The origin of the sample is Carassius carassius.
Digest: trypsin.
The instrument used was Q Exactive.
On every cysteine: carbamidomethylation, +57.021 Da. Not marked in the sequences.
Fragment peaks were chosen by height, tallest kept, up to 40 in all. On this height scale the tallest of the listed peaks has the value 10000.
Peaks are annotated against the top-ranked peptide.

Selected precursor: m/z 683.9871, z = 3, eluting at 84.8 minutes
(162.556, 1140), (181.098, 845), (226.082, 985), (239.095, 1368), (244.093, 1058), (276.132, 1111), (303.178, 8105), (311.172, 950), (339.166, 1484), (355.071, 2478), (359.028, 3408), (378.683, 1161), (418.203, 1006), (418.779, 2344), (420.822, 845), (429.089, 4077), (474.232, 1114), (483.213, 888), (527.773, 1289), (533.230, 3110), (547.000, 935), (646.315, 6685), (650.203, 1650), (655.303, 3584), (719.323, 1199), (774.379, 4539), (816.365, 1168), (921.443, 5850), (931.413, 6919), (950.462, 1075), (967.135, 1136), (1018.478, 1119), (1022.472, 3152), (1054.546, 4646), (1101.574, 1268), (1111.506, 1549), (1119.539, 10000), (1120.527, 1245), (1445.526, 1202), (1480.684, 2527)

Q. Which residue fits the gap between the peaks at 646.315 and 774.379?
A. The gap amounts to 128.064; the matching residue is glutamine (Q) at residue mass 128.059.

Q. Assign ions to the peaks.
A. internal-DQ = 244.093; internal-FQ = 276.132; y2 = 303.178; y6-H2O²⁺ = 378.683; y3 = 418.203; internal-PTFQ = 474.232; y4 = 533.230; y5 = 646.315; b6 = 655.303; y6 = 774.379; y7 = 921.443; b8 = 931.413; b10-H2O = 1111.506; y9 = 1119.539

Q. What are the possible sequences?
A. DPNKAEFEPTFQLDDQR, probability 99%

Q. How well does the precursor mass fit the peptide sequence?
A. The mass error is -2.2 ppm, as the calculated m/z is 683.9886.

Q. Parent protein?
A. OCIA domain-containing protein 1 (LOC113044301, A0A6P6JK13, Carassius auratus), residues 138 to 154.

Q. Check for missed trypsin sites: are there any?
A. 1, located after K4.

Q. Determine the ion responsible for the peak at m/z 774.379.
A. m/z 774.379: y6, the last 6 residues (QLDDQR), charge 1+.